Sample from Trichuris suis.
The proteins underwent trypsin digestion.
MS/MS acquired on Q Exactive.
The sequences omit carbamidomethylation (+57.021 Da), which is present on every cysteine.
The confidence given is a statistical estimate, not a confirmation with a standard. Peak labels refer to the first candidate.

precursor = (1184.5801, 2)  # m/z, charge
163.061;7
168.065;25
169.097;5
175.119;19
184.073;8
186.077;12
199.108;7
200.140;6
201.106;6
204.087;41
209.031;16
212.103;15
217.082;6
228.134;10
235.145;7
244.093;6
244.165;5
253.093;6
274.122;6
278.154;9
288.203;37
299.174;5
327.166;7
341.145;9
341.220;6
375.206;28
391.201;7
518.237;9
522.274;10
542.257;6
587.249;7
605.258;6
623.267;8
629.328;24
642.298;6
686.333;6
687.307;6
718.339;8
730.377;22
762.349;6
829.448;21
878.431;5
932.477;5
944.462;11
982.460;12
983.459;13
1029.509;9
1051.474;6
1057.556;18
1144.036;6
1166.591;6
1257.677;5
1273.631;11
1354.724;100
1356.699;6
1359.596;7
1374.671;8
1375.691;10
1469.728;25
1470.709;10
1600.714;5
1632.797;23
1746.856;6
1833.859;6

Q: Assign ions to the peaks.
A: [(175.119, "y1+ +R"), (288.203, "y2+ +L"), (629.328, "y5+ +PED"), (730.377, "y6+ +T"), (829.448, "y7+ +V"), (944.462, "y8+ +D"), (1057.556, "y9+ +L"), (1257.677, "y11+ +SI"), (1354.724, "y12+ +P"), (1469.728, "y13+ +D"), (1632.797, "y14+ +Y"), (623.267, "b6+"), (605.258, "b6-H2O+"), (718.339, "b7-H2O+"), (235.145, "a2+"), (199.108, "int(TP)"), (217.082, "int(DT)")]

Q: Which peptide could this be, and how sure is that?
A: VYDTGSIYDPSILDVTPEDLR
Estimated probability: 0.99
Competing matches: none in contention

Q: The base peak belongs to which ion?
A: For m/z 1354.724, the assignment is y12+: the last 12 residues (PSILDVTPEDLR), charge 1+.

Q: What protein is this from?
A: 60S acidic ribosomal protein P0 (M513_08008, A0A085M1L2), residues 192 to 212.

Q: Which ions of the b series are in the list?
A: b6.